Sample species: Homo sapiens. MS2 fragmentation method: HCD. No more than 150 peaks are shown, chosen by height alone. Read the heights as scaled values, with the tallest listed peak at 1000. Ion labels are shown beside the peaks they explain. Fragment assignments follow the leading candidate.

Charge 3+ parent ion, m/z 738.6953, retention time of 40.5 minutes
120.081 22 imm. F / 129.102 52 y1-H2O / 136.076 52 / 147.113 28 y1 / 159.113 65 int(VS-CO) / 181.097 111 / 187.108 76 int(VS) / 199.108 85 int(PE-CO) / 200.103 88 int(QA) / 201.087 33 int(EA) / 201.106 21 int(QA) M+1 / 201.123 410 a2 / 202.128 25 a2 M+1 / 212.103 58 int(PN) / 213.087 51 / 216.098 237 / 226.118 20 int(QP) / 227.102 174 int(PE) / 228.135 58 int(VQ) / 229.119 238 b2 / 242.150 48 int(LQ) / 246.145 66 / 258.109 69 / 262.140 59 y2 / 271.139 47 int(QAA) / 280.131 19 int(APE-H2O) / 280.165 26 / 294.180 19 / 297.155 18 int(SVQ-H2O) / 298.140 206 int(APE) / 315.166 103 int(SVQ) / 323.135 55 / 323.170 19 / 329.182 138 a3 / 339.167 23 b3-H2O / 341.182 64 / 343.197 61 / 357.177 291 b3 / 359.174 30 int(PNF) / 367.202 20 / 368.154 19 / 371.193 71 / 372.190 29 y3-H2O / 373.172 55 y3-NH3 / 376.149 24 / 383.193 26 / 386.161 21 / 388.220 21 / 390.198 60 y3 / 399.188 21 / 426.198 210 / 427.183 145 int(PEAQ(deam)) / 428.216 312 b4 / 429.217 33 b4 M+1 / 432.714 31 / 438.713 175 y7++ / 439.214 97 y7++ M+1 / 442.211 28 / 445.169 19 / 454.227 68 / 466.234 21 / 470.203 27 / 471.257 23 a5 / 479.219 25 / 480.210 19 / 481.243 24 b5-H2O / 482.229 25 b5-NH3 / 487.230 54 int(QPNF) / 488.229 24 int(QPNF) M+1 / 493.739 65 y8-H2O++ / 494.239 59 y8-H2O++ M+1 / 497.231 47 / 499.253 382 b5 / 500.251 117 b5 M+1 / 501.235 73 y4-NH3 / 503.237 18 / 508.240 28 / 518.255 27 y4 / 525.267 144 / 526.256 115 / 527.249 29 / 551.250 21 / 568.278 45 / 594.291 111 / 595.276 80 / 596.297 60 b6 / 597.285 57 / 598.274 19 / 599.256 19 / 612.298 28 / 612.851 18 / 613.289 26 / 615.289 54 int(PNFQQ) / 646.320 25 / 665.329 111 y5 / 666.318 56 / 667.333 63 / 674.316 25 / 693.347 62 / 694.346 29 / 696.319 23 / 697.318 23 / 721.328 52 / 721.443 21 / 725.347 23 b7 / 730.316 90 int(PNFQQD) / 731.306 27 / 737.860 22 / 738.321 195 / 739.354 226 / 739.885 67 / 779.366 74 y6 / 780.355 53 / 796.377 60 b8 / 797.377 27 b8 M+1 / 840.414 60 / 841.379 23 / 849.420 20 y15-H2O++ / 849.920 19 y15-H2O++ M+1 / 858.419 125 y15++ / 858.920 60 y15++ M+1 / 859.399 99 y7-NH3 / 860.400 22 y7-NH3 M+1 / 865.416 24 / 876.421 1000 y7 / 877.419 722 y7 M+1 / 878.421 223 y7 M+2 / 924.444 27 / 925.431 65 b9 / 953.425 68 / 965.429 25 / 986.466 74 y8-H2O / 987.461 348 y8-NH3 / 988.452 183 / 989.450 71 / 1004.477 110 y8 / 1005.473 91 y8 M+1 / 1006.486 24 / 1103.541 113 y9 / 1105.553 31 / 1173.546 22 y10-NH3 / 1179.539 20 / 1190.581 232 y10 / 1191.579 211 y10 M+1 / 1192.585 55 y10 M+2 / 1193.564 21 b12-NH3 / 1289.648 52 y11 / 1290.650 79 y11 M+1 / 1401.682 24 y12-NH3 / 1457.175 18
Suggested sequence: DLQAAPEAQ(deam)VSVQPNFQQDK - 95%
Formula: C95H148N26O35; Monoisotopic mass: 2213.0600 Da; Error: +1.8 ppm; Bonds covered: 18 of 19; From protein: Prostaglandin-H2 D-isomerase (PTGDS, P41222); Taxon: Homo sapiens; Neutral mass: 2213.064 Da; Stretches of unproven order: D1-L2